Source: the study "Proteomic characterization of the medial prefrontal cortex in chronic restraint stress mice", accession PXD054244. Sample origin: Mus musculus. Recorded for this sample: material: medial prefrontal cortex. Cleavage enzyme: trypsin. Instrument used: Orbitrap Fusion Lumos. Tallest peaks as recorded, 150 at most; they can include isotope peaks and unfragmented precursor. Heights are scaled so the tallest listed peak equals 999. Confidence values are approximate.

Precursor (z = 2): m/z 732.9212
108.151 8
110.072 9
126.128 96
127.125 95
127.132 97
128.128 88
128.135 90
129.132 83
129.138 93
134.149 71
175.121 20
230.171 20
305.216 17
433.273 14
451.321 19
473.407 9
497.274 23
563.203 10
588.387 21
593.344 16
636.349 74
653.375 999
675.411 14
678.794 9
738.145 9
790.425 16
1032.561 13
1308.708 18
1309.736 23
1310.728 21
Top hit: (tmtpro)-QVEESHK(tmtpro) - strong
Formula: C51[13C]14H107N13[15N]4O20 | Monoisotopic mass: 1463.8229 Da | Precursor error: +3.3 ppm | Intensity explained: 39% | Bonds covered: 3 of 6 | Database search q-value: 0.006 | Source protein: Noelin (Olfm1, O88998) | Species: Mus musculus | Precursor neutral mass: 1463.828 Da
Assignments:
| m/z | ion |
|---|---|
| 127.132 | reporter ion |
| 126.128 | reporter ion |
| 127.125 | reporter ion |
| 129.138 | reporter ion |
| 128.135 | reporter ion |
| 128.128 | reporter ion |
| 129.132 | reporter ion |
| 134.149 | reporter ion |
| 451.321 | y1 |
| 305.216 | tag ion |
| 790.425 | b4 |
| 433.273 | b1 |
| 675.411 | y3 |
| 1032.561 | y6 |
| 110.072 | Imm-H |